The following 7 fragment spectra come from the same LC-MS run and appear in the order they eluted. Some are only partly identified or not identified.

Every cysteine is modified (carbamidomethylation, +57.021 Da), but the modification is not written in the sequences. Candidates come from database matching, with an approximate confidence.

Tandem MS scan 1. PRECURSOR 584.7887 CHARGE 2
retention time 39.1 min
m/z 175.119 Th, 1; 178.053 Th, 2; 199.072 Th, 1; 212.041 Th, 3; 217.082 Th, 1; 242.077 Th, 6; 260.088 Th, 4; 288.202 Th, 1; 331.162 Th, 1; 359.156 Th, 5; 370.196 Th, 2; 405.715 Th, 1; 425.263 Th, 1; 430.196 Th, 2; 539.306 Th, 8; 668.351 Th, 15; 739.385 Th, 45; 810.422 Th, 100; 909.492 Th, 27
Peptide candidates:
* (+43.01)-SEVAAENHLR - high, 90%
Share of listed intensity explained: 97%
Protein match: Protein disulfide-isomerase A5 (PDIA5, Q14554)
Species: Homo sapiens
What each peak is: {"175.12": "y1", "288.20": "y2", "425.26": "y3", "539.31": "y4", "668.35": "y5", "739.39": "y6", "370.20": "y6++", "810.42": "y7", "405.72": "y7++", "909.49": "y8", "260.09": "b2", "359.16": "b3", "430.20": "b4", "242.08": "b2-H2O", "331.16": "a3"}

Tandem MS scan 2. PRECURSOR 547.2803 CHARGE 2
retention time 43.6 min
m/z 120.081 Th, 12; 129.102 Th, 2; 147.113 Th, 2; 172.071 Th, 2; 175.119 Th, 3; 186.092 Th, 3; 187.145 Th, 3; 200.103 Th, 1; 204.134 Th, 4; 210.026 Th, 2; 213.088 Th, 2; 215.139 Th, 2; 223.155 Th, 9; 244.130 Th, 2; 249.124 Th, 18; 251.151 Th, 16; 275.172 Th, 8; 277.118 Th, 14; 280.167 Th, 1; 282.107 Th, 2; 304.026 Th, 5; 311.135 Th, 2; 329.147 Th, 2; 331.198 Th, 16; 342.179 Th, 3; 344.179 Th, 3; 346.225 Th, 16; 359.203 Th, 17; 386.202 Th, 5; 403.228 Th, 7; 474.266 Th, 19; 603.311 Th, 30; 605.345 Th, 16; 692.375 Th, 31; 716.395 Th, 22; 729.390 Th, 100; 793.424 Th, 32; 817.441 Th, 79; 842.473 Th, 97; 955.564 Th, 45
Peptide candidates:
* FETLQ(+0.98)AQAGK - very high, 99%
Share of listed intensity explained: 34%
Protein match: Keratin, type II cytoskeletal 7 (KRT7, P08729)
Species: Homo sapiens
What each peak is: {"147.11": "y1", "204.13": "y2", "275.17": "y3", "403.23": "y4", "474.27": "y5", "603.31": "y6", "716.40": "y7", "817.44": "y8", "277.12": "b2", "129.10": "y1-H2O", "386.20": "y4-NH3", "249.12": "a2", "329.15": "int Q(+0.98)AQ", "120.08": "Imm-F"}

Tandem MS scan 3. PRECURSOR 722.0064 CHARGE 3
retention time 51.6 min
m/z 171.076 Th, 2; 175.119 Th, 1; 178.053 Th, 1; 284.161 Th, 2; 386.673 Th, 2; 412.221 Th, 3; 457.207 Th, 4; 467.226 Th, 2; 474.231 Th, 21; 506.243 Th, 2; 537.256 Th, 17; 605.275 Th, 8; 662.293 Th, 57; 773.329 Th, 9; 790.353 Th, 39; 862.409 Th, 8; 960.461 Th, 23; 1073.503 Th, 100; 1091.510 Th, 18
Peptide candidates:
* GAAGPP(+15.99)GPP(+15.99)GAAGTP(+15.99)GLQGMP(+15.99)GER - very low, 35%
What each peak is: {"175.12": "y1", "474.23": "y4", "605.28": "y5", "662.29": "y6", "790.35": "y7", "960.46": "y9", "1073.50": "y10", "537.26": "y10++", "467.23": "b6", "862.41": "b11", "1091.51": "b14", "457.21": "y4-NH3", "773.33": "y7-NH3", "386.67": "y7-H2O++", "506.24": "b7-H2O", "171.08": "int P(+15.99)G", "284.16": "int P(+15.99)GL", "412.22": "int P(+15.99)GLQ"}

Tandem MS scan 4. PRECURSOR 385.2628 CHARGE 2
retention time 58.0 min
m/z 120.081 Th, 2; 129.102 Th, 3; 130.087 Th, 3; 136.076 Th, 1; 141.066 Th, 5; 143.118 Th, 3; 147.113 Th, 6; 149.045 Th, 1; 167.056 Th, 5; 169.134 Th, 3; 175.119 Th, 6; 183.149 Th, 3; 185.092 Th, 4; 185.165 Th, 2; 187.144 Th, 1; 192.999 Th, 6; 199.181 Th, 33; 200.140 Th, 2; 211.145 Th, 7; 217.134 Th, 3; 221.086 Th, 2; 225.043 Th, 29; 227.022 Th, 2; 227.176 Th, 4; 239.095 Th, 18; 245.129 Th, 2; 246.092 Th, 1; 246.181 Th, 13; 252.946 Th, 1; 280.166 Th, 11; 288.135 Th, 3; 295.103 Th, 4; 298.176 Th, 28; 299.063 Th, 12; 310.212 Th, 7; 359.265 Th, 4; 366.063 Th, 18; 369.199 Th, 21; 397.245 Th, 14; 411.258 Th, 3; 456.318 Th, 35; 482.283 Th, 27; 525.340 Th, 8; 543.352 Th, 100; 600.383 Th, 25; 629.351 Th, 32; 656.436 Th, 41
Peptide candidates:
* LLSPLVK - low, 45%
* ILSPLVK - low, 45%
* LIPSLVK - very low, 5%
What each peak is for the first candidate: {"147.11": "y1", "246.18": "y2", "359.27": "y3", "456.32": "y4", "543.35": "y5", "656.44": "y6", "227.18": "b2", "411.26": "b4", "129.10": "y1-H2O", "130.09": "y1-NH3", "525.34": "y5-H2O", "199.18": "a2", "183.15": "int PL-CO", "185.09": "int SP", "211.15": "int PL", "280.17": "int LSP-H2O", "298.18": "int LSP", "310.21": "int PLV", "397.25": "int SPLV"}

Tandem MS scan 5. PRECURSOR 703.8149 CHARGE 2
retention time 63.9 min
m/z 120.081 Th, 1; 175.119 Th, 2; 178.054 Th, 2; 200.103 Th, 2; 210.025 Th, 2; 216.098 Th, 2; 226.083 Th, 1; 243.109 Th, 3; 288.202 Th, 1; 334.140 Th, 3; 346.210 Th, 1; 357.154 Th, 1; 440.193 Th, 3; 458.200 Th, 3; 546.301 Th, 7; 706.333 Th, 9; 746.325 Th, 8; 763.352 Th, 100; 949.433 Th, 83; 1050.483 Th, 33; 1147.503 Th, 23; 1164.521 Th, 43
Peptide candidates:
* (+43.01)-AQNTWGCGNSLR - moderate, 80%
What each peak is: {"175.12": "y1", "288.20": "y2", "546.30": "y5", "706.33": "y6", "763.35": "y7", "949.43": "y8", "1050.48": "y9", "1164.52": "y10", "243.11": "b2", "357.15": "b3", "458.20": "b4", "746.33": "y7-NH3", "1147.50": "y10-NH3", "226.08": "b2-NH3", "440.19": "b4-H2O", "216.10": "int NT"}

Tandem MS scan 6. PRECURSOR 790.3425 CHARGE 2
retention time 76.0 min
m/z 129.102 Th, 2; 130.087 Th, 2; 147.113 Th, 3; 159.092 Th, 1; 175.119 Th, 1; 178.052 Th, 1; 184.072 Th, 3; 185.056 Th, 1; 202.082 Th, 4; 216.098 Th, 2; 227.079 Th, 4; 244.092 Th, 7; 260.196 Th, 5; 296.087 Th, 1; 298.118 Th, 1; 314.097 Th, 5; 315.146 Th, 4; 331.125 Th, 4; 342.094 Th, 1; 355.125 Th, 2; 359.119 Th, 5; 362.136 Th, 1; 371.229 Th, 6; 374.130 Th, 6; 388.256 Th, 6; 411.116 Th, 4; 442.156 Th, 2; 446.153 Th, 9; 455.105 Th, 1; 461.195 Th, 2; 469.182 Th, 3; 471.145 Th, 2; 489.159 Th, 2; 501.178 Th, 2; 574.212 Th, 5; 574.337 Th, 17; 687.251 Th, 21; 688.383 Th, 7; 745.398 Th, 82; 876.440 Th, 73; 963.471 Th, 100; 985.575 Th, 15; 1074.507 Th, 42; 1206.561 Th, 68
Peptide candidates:
* (+43.01)-SNEDQSMGNWQIK - low, 40%
What each peak is: {"147.11": "y1", "260.20": "y2", "388.26": "y3", "574.34": "y4", "688.38": "y5", "745.40": "y6", "876.44": "y7", "963.47": "y8", "1206.56": "y10", "374.13": "b3", "489.16": "b4", "129.10": "y1-H2O", "130.09": "y1-NH3", "371.23": "y3-NH3", "1074.51": "y9-NH3", "227.08": "b2-H2O", "471.15": "b4-H2O", "216.10": "int QS", "244.09": "int NE", "315.15": "int WQ", "331.13": "int DQS", "359.12": "int NED", "159.09": "Imm-W"}

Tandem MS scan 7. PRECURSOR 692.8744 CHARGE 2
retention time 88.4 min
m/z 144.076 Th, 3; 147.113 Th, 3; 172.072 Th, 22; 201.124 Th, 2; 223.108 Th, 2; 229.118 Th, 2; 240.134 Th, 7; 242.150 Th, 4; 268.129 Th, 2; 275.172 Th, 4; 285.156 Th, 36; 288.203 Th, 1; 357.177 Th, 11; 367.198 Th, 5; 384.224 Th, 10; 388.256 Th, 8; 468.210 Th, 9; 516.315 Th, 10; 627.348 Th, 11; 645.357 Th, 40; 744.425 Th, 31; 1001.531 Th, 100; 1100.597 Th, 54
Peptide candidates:
* (+43.01)-QLVEQVEQIQK - high, 85%
Share of listed intensity explained: 95%
Protein match: Transmembrane emp24 domain-containing protein 9 (TMED9, Q9BVK6)
Species: Homo sapiens
What each peak is: {"147.11": "y1", "275.17": "y2", "388.26": "y3", "516.32": "y4", "645.36": "y5", "744.43": "y6", "1001.53": "y8", "1100.60": "y9", "172.07": "b1", "285.16": "b2", "384.22": "b3", "627.35": "y5-H2O", "268.13": "b2-NH3", "367.20": "b3-NH3", "144.08": "a1", "201.12": "int VE-CO", "229.12": "int VE", "242.15": "int QI", "357.18": "int VEQ"}

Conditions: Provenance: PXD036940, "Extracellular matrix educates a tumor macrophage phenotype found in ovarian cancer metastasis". Sample origin: Homo sapiens. The study asks whether the tumor extracellular matrix directly educates tumor-associated macrophage phenotypes in ovarian cancer omental metastasis. Patient metastatic tissues were decellularized, and their ECM composition was profiled by ECM-focused proteomics; these profiles were grouped into ECM composition groups and related to disease score and immune cell counts. Monocytes were then cultured on the decellularized tissues. Sample details: clinical group: ovarian cancer metastasis; extract: ECM enrichment, urea solubilization, trypsin digest. Protein cleavage by trypsin. Run on Q Exactive.